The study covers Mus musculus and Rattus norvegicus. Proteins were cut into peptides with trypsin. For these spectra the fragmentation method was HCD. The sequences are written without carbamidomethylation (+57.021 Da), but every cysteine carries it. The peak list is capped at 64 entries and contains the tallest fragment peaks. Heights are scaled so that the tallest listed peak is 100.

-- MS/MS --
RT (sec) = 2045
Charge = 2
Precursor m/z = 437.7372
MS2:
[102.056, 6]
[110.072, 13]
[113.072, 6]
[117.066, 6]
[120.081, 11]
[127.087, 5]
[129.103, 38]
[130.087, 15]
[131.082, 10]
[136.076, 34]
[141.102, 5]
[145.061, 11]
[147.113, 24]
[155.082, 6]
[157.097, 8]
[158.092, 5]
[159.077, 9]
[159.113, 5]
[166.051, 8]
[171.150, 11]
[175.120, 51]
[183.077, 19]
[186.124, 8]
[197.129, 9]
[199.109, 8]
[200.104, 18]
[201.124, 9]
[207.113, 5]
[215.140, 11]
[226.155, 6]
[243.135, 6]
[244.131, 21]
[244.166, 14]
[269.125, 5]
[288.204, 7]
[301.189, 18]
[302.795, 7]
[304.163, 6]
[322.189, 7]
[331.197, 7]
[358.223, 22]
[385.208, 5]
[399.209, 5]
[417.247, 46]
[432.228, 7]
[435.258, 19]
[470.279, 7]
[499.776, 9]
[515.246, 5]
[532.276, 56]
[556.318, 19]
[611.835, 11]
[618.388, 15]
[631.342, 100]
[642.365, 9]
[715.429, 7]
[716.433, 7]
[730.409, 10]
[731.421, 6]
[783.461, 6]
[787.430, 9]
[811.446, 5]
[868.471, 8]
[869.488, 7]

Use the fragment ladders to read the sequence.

Precursor at m/z 437.7372 and 2+, hence neutral mass 873.460 Da.

y ladder (C-terminus first), start = water + proton (19.018):
y1 175.120: +156.102 = R
y2 304.163: +129.043 = E
y3 417.247: +113.084 = L/I
y4 532.276: +115.029 = D
y5 631.342: +99.066 = V
y6 730.409: +99.067 = V
y7 787.430: +57.021 = G
Gap from the last y ion to MH+: 87.04 = S

b series, read from the N-terminus, starting from a proton (1.007):
b2 145.061: +144.054 = possibly G + S (order not shown)
b3 244.131: +99.070 = V

The spectrum is assigned to SGVVDLER, calculated mass 873.456 Da. These steps cannot tell L from I.

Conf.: 99%
Interpreted peaks: 631.342 (y5), 532.276 (y4), 175.120 (y1), 417.247 (y3), 244.131 (b3), 145.061 (b2), 730.409 (y6), 787.430 (y7), 304.163 (y2), 117.066 (a2), 102.056 (Imm-E), 158.092 (y1-NH3), 515.246 (y4-NH3)